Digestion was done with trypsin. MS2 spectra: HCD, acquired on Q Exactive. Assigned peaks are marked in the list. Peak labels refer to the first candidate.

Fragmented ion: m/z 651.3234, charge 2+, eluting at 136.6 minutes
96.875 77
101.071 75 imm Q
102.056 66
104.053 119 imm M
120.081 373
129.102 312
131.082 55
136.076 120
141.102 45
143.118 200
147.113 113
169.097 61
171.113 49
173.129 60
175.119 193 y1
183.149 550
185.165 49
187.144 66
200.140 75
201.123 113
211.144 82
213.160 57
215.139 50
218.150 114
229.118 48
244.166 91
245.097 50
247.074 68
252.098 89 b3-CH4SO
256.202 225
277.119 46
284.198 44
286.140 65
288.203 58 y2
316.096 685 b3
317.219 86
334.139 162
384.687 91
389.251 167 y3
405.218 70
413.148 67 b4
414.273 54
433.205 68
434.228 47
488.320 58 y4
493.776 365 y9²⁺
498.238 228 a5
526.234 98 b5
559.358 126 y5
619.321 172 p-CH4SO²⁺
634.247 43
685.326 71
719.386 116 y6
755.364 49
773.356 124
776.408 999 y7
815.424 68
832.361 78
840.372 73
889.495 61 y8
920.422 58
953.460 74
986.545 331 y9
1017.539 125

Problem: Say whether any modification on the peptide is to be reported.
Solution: Yes, the peptide is modified: cyclisation to pyroglutamate on the N-terminus, oxidation on M3 and carbamidomethylation on C7.

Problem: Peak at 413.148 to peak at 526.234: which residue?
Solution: The residue mass of leucine or isoleucine (L/I) is 113.084, which matches the gap of 113.086.

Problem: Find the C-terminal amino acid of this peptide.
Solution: Arginine, R.

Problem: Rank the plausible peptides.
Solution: [-17.0265]-QGM[+15.9949]PIGC[+57.0215]AVTLR
Posterior probability: 99%

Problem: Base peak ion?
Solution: At m/z 776.408: y7, corresponding to the last 7 residues (GCAVTLR), charge 1+.

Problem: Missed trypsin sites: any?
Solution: Missed sites: 0.

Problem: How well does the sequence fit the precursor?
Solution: Compared with the calculated m/z (651.3207), the error amounts to +4.2 ppm.

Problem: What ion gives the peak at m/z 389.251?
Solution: The signal at m/z 389.251 is annotated y3: the last 3 residues (TLR), charge 1+.